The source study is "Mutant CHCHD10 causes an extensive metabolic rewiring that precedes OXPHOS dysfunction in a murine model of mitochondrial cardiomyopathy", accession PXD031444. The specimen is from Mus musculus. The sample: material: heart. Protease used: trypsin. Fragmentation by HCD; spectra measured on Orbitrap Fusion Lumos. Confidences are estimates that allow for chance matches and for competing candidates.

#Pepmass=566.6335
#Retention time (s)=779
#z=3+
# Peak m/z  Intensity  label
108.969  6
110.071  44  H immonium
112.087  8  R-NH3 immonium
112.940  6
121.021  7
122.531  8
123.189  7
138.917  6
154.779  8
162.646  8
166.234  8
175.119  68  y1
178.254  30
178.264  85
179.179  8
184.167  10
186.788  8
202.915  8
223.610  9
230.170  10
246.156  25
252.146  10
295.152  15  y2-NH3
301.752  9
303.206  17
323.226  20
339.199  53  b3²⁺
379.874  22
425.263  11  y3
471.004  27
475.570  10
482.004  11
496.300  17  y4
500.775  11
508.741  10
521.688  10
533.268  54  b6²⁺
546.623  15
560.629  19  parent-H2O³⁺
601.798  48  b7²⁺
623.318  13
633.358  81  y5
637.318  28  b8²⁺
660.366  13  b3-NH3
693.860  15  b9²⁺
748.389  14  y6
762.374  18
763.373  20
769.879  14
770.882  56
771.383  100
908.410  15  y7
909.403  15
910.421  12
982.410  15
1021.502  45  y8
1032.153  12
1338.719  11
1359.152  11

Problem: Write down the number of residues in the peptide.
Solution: Length: 11 residues.

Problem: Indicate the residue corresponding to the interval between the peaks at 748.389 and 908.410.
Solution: The peaks are 160.021 apart, matching cysteine (C) with carbamidomethylation with residue mass 160.031.

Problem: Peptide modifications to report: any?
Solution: Yes, the peptide bears a TMTpro tag on the N-terminus and carbamidomethylation on C5.

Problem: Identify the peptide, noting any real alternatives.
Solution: [TMTpro]-RTDLC[Carbamidomethyl]DHALHR
How sure: 99%

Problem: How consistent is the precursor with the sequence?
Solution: Using the theoretical m/z of 566.6323, one obtains an error of +2.0 ppm.

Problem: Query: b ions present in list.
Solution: b3, b6, b7, b8 and b9.